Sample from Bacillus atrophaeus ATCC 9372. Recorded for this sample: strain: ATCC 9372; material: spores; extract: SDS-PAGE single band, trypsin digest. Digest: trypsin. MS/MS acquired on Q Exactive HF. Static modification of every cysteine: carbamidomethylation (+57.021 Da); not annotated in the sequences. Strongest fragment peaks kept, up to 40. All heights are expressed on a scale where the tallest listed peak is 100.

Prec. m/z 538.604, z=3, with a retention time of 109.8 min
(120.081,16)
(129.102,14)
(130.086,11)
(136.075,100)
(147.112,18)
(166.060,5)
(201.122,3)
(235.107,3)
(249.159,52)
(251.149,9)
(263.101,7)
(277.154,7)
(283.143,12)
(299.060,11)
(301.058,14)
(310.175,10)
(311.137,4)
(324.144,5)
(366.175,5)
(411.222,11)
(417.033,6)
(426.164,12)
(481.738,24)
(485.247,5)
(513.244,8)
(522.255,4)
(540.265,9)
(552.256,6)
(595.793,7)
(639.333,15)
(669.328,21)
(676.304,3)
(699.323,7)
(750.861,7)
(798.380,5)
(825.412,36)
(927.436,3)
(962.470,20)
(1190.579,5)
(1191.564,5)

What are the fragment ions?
{"147.112": "y1", "310.175": "y2", "411.222": "y3", "540.265": "y4", "639.333": "y5", "825.412": "y6", "962.470": "y7", "481.738": "y7²⁺", "1190.579": "y9", "595.793": "y9²⁺", "669.328": "y10²⁺", "750.861": "y11²⁺", "277.154": "b2", "129.102": "y1-H2O", "130.086": "y1-NH3", "522.255": "y4-H2O", "249.159": "a2", "235.107": "int FD-CO", "251.149": "int IH", "263.101": "int FD", "283.143": "int YF-CO", "311.137": "int YF", "324.144": "int HW", "366.175": "int DIH", "426.164": "int YFD", "513.244": "int FDIH", "552.256": "int DIHW", "120.081": "imm F", "136.075": "imm Y"}

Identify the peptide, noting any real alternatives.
{"LYFDIHWVETYK": "near certain, 99%"}